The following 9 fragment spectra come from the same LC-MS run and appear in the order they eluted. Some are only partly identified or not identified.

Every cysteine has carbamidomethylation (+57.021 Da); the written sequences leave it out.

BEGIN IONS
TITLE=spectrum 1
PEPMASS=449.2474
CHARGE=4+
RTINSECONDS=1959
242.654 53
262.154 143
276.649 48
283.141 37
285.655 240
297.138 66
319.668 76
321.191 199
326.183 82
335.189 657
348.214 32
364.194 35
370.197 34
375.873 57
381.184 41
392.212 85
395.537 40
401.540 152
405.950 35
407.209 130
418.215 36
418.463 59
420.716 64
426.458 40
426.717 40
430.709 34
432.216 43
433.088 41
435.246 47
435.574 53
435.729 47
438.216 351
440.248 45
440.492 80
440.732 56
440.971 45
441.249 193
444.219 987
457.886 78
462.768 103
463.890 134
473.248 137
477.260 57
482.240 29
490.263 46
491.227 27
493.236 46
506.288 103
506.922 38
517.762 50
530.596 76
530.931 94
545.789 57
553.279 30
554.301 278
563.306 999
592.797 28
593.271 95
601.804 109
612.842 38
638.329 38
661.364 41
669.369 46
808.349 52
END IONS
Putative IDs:
1. GRTASPVNSPAR(+14.02)GTPSPK, 35%
Ion assignments: 276.649 [b6-18^2]; 285.655 [b6^2]; 326.183 [b7-18^2]; 335.189 [b7^2]; 375.873 [y11^3]; 392.212 [b8^2]; 426.717 [b9-18^2]; 435.729 [b9^2]; 441.249 [y13^3]; 462.768 [y9^2]; 473.248 [b5]; 506.288 [y10^2]; 553.279 [b6-17]; 554.301 [y11-18^2]; 563.306 [y11^2]; 612.842 [y12^2]; 661.364 [y13^2]; 669.369 [b7]

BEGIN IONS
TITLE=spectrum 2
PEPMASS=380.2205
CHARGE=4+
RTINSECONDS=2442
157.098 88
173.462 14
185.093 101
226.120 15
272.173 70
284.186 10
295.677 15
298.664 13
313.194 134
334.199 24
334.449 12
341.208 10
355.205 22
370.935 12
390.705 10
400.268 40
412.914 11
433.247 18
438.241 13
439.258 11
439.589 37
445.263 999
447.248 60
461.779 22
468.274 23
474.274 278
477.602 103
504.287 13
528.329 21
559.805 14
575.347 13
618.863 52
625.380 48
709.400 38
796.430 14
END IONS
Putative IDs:
1. PSPSARPSIPQKPR, 99%
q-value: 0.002
Protein match: F-actin-uncapping protein LRRC16A (Carmil1, Q6EDY6)
Ion assignments: 157.098 [a2]; 185.093 [b2]; 226.120 [int. PQ]; 272.173 [y2]; 298.664 [b6^2]; 313.194 [y5^2]; 334.199 [y12^4]; 334.449 [y12^4 13C]; 390.705 [b8^2]; 400.268 [y3]; 412.914 [y11^3]; 438.241 [b9-18^2]; 445.263 [y12^3]; 447.248 [b9^2]; 461.779 [y8^2]; 474.274 [y13^3]; 528.329 [y4]; 559.805 [b11^2]; 575.347 [y10^2]; 618.863 [y11^2]; 625.380 [y5]

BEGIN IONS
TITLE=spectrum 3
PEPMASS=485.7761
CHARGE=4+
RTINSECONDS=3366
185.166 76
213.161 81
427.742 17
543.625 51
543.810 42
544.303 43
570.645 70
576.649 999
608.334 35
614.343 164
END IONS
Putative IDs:
1. VLVRQEETQRPVQMVK, 80%
Ion assignments: 185.166 [a2]; 213.161 [b2]; 427.742 [b7^2]; 543.625 [y13^3]; 543.810 [y9^2]; 576.649 [y14^3]; 608.334 [y10^2]; 614.343 [y15^3]

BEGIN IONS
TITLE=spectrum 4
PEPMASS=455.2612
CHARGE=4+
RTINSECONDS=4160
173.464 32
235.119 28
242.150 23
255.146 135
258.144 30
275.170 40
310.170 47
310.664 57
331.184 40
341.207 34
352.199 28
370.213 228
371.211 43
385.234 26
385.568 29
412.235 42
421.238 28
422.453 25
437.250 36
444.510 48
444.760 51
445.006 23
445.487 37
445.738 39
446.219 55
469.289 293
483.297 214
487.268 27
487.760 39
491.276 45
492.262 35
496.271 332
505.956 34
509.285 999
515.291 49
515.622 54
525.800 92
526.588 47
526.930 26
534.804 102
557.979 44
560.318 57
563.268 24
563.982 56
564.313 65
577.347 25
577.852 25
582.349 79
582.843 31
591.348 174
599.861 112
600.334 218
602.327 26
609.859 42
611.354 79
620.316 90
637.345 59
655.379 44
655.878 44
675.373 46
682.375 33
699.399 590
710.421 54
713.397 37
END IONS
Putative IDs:
1. (+43.01)-RGLVMVKPGSIQPHQK, 70%
Ion assignments: 235.119 [int. PH]; 242.150 [int. IQ]; 255.146 [y4^2]; 258.144 [y2-17]; 275.170 [y2]; 310.664 [y5-17^2]; 331.184 [y9^3]; 370.213 [int. KPGS]; 412.235 [y3]; 437.250 [b12^3]; 469.289 [b4]; 487.268 [y9-18^2]; 487.760 [y9-17^2]; 491.276 [y4-18]; 492.262 [y4-17]; 496.271 [y9^2]; 509.285 [y4]; 515.291 [b14^3]; 515.622 [b14^3 13C]; 525.800 [b10-18^2]; 534.804 [b10^2]; 557.979 [b15^3]; 560.318 [y10^2]; 591.348 [b11^2]; 600.334 [b5]; 609.859 [y11^2]; 620.316 [y5-17]; 637.345 [y5]; 655.379 [b12^2]; 655.878 [b12^2 13C]; 675.373 [y12^2]; 682.375 [b6-17]; 699.399 [b6]

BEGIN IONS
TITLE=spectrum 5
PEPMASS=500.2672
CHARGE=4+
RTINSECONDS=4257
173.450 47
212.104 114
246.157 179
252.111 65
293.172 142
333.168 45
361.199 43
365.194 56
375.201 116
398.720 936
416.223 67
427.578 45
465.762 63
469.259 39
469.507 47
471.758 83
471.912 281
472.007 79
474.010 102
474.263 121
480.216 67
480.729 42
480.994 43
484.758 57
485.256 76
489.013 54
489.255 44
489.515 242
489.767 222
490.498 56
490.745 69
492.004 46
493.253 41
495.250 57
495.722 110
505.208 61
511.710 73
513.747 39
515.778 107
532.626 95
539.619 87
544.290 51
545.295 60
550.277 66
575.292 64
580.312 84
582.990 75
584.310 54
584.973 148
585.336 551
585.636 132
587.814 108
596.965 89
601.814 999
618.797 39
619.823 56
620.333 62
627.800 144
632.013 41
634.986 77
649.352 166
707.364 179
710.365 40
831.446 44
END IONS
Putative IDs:
1. (+43.01)-AHLQGPLAHPHPNPIEAR, 70%
Ion assignments: 212.104 [int. PN]; 246.157 [y2]; 252.111 [b2]; 293.172 [y5^2]; 365.194 [b3]; 375.201 [y3]; 398.720 [y7^2]; 416.223 [b8^2]; 471.758 [y17^4]; 471.912 [b13^3]; 472.007 [y17^4 13C]; 484.758 [b9^2]; 493.253 [b4]; 515.778 [y9^2]; 545.295 [y15^3]; 550.277 [b5]; 582.990 [y16^3]; 584.310 [y10^2]; 584.973 [b16^3]; 585.336 [y5]; 601.814 [b11^2]; 619.823 [y11^2]; 707.364 [b13^2]; 831.446 [b8]

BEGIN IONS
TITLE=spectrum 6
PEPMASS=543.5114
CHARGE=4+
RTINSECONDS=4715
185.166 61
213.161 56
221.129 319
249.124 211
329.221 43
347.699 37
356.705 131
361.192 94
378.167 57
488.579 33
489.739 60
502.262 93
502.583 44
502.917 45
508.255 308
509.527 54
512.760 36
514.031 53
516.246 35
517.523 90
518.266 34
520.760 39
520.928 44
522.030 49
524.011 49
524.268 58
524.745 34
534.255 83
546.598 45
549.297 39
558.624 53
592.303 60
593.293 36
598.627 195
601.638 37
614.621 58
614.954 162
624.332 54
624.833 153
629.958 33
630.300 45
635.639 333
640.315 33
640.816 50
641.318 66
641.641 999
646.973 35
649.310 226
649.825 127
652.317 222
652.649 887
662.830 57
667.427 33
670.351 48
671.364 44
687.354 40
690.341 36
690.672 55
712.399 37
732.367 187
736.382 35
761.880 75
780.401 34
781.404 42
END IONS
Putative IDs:
1. TFEGVDPQNTS(+27.99)MRDVYRK, 20%
2. TFEGVDPQNT(+27.99)SMRDVYRK, 15%
Same sequence; the site is what is uncertain.
Ion assignments (best match): 221.129 [a2]; 249.124 [b2]; 378.167 [b3]; 508.255 [y12^3]; 516.246 [b5-18]; 534.255 [b5]; 546.598 [y13^3]; 592.303 [y9^2]; 598.627 [y15^3]; 640.315 [y10-18^2]; 640.816 [y10-17^2]; 641.318 [y10-17^2 13C]; 641.641 [y16^3]; 690.672 [y17^3]; 761.880 [y12^2]

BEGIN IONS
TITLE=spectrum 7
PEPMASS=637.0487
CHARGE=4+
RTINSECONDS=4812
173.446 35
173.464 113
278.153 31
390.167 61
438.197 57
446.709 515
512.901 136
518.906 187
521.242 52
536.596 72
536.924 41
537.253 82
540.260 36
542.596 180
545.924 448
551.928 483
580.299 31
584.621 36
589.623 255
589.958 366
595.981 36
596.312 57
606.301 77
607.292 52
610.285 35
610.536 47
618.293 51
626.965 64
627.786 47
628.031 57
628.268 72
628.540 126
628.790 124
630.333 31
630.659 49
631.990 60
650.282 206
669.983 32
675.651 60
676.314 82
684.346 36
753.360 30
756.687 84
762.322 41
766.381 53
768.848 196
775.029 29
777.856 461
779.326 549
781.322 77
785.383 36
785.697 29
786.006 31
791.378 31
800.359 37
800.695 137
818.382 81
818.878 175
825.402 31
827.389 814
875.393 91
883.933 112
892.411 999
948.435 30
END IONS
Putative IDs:
1. HELKNRDVEM(+15.99)GNS(+27.99)VIEENEMK, 20%
2. (+27.99)-HELKNRDVEM(+15.99)GNSVIEENEMK, 15%
Same sequence; the site is what is uncertain.
Ion assignments (best match): 278.153 [y2]; 390.167 [y6^2]; 438.197 [y7-17^2]; 446.709 [y7^2]; 518.906 [b13^3]; 521.242 [y4]; 551.928 [b14^3]; 589.623 [b15^3]; 589.958 [b15^3 13C]; 650.282 [y5]; 675.651 [b17^3]; 756.687 [b19^3]; 768.848 [b13-18^2]; 777.856 [b13^2]; 779.326 [y6]; 800.359 [b20^3]; 818.382 [b14-18^2]; 818.878 [b14-17^2]; 827.389 [b14^2]; 875.393 [y7-17]; 883.933 [b15^2]; 892.411 [y7]

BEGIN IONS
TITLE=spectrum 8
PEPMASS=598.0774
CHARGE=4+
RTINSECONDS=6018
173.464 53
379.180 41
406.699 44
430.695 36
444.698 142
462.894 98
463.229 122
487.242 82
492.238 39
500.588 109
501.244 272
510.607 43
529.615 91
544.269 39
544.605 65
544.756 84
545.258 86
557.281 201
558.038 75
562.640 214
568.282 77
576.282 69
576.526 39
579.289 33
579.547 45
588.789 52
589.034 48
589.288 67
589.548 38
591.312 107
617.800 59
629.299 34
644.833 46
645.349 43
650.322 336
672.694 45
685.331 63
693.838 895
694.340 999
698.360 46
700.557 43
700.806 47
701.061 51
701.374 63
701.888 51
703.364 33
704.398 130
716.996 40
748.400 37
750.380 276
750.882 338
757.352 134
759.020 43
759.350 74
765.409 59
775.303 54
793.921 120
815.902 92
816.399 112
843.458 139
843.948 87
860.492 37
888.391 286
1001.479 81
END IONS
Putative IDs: unidentified

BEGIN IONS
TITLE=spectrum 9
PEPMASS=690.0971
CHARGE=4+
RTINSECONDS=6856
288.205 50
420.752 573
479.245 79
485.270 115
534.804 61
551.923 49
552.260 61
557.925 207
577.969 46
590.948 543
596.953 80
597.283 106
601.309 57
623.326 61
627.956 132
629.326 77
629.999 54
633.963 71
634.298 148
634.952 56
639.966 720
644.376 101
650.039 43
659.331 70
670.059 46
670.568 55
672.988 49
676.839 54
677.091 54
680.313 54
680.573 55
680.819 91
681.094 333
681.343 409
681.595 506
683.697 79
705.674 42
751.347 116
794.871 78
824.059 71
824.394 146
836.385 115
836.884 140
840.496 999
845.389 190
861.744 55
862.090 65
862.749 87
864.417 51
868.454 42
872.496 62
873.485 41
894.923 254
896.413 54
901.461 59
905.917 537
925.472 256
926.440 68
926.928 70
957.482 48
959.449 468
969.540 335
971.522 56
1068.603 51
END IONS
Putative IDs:
1. TQLRHETDMFNQSTVEPVDQLLR, 90%
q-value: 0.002
Protein match: Growth arrest-specific protein 7 (Gas7, Q60780)
Ion assignments: 288.205 [y2]; 420.752 [y7^2]; 485.270 [y8^2]; 534.804 [y9^2]; 596.953 [b15^3]; 597.283 [b15^3 13C]; 639.966 [b16^3]; 644.376 [y5]; 751.347 [b12^2]; 794.871 [b13^2]; 824.059 [b21^3]; 824.394 [b21^3 13C]; 836.385 [b14-18^2]; 836.884 [b14-17^2]; 840.496 [y7]; 845.389 [b14^2]; 861.744 [b22^3]; 894.923 [b15^2]; 959.449 [b16^2]; 969.540 [y8]; 1068.603 [y9]

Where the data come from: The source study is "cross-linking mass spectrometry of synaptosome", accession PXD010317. The sample was taken from Mus musculus. Conditions of this sample: run type: fraction series; strain: C57BL/6; material: cerebellum; extract: synaptosome fraction; treatment: DSSO cross-linking; fraction: SCX fraction 19. Digestion: trypsin. Instrument: LTQ Orbitrap Elite, CID.